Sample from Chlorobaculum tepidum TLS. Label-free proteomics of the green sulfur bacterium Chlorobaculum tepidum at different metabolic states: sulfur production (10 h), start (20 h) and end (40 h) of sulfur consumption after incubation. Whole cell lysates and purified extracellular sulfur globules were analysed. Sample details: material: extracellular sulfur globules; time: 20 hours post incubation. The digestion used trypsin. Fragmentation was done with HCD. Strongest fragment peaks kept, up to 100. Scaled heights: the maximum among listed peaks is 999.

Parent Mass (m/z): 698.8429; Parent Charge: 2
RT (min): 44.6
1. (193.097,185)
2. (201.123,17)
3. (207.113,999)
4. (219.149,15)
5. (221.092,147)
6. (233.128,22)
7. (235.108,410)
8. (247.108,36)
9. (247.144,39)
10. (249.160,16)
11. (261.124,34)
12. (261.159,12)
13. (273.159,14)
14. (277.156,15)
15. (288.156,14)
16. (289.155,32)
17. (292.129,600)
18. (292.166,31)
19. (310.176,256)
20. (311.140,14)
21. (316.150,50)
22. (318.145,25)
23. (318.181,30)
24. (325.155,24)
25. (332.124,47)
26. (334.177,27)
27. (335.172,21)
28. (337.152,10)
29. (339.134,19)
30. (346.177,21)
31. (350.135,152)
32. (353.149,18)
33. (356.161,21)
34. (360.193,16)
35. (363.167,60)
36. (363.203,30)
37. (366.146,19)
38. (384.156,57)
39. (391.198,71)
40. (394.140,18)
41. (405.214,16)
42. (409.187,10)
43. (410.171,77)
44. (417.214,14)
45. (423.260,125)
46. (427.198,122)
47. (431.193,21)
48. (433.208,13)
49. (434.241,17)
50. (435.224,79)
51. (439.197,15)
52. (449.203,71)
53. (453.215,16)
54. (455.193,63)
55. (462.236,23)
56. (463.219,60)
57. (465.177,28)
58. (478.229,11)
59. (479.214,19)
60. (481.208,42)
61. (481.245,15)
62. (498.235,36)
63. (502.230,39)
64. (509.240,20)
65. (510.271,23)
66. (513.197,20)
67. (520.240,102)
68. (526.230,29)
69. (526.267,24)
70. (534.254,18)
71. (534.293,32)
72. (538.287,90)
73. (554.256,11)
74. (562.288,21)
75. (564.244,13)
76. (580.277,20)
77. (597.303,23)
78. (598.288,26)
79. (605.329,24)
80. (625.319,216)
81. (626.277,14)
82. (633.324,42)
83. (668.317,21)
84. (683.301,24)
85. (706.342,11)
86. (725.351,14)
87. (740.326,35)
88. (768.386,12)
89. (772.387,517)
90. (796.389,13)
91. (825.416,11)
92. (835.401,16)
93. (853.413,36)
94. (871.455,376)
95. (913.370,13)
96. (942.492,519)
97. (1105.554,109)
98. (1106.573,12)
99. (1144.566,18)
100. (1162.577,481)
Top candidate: AYGYAVFSDIYK
Estimated confidence: 99%
Mods: none
Precursor mass error: +0.1 ppm
Explained intensity: 80%
Cleavages seen: 9 of 11
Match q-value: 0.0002
Organism: Chlorobaculum tepidum
Neutral mass: 1395.671 Da
Interpreted peaks: 310.176 is y2 | 423.260 is y3 | 538.287 is y4 | 625.319 is y5 | 772.387 is y6 | 871.455 is y7 | 942.492 is y8 | 1105.554 is y9 | 1162.577 is y10 | 235.108 is b2 | 292.129 is b3 | 455.193 is b4 | 526.230 is b5 | 292.166 is y2-H2O | 1144.566 is y10-H2O | 207.113 is a2 | 427.198 is a4 | 498.235 is a5 | 193.097 is int. YG-CO | 219.149 is int. VF-CO | 221.092 is int. YG | 247.144 is int. VF | 249.160 is int. IY-CO | 277.156 is int. IY | 316.150 is int. SDI | 318.181 is int. AVF | 332.124 is int. FSD-H2O | 334.177 is int. YAV | 350.135 is int. FSD | 384.156 is int. YGY | 391.198 is int. GYAV | 405.214 is int. AVFS | 449.203 is int. VFSD | 463.219 is int. FSDI | 479.214 is int. SDIY | 481.245 is int. YAVF